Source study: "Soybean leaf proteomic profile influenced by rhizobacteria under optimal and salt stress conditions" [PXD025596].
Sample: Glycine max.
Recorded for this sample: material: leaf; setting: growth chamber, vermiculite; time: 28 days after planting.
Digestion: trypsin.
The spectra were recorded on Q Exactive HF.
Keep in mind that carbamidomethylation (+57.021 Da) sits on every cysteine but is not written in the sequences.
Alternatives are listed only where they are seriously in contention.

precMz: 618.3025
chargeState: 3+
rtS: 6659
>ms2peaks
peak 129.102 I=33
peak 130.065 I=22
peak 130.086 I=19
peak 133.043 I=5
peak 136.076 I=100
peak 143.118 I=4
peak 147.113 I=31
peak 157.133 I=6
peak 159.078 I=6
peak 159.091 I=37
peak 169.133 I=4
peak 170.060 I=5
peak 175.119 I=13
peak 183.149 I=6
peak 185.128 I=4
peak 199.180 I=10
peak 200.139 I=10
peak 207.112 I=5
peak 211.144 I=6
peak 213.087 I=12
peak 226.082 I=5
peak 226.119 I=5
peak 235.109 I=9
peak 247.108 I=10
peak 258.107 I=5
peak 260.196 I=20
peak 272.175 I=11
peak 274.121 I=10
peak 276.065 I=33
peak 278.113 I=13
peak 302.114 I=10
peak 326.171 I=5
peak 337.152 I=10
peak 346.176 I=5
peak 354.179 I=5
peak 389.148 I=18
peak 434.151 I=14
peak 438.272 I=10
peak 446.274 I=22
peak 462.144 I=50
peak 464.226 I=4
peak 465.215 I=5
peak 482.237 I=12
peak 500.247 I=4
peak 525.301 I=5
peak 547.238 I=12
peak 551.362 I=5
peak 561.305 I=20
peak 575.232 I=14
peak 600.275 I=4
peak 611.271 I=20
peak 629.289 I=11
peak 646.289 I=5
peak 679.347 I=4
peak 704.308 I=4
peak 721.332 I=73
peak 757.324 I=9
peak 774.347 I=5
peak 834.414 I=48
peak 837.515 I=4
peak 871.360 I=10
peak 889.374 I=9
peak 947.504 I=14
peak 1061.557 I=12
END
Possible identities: {"ENKQEYNLLCDWIK": "almost certain, 99%"}
Modified residues: only the fixed ones
Chemical formula: C82H125N21O26S
Calculated mass: 1851.8825 Da
Precursor error: +1.7 ppm
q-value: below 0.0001
Neutral mass: 1851.886 Da
What each peak is: 129.102 = y1-H2O; 130.086 = y1-NH3; 133.043 = Imm-C(cam); 136.076 = Imm-Y; 147.113 = y1; 159.091 = Imm-W; 226.082 = b2-H2O; 258.107 = internal-QE; 260.196 = y2; 274.121 = internal-LC; 276.065 = internal-CD; 278.113 = internal-YN; 302.114 = internal-DW; 354.179 = b3-H2O; 389.148 = internal-LCD; 446.274 = y3; 462.144 = internal-CDW; 482.237 = b4-H2O; 500.247 = b4; 561.305 = y4; 575.232 = internal-LCDW; 611.271 = b5-H2O; 629.289 = b5; 704.308 = b11++; 721.332 = y5; 774.347 = b6-H2O; 834.414 = y6; 889.374 = b7-NH3; 947.504 = y7; 1061.557 = y8